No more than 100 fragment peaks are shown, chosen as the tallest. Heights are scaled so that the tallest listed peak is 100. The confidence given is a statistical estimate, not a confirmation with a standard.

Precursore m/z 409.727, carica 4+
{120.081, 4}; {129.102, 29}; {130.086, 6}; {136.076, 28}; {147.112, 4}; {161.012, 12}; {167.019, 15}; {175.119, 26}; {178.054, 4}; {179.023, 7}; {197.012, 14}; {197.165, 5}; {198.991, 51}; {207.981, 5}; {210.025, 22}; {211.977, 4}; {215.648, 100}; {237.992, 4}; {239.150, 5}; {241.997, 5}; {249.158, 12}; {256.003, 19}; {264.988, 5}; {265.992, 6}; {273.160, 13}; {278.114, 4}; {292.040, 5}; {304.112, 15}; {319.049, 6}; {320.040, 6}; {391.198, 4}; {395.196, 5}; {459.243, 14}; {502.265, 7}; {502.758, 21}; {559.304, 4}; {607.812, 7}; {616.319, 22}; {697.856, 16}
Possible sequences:
1. KLYNLSKEDDVRR, confident
Chemical formula: C70H118N22O23 | Calculated monoisotopic mass: 1634.8740 Da | Explained intensity: 50% | Backbone bonds with an ion: 9 of 12 | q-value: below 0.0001 | Observed mass: 1634.879 Da
Peaks accounted for: 215.648 is y3^2, 136.076 is imm. Y, 175.119 is y1, 616.319 is y10^2, 502.758 is y8^2, 697.856 is y11^2, 459.243 is y7^2, 273.160 is y4^2, 502.265 is b4-17, 607.812 is y10-17^2, 395.196 is y6^2, 559.304 is y9^2, 278.114 is internal YN, 391.198 is internal LYN

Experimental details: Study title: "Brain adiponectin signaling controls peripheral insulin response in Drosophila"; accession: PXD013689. This sample is of Drosophila melanogaster origin. Experimental condition: material: whole larvae lysate; extract: anti-Myc immunoprecipitation. The protease used was trypsin. MS/MS acquired on Q Exactive.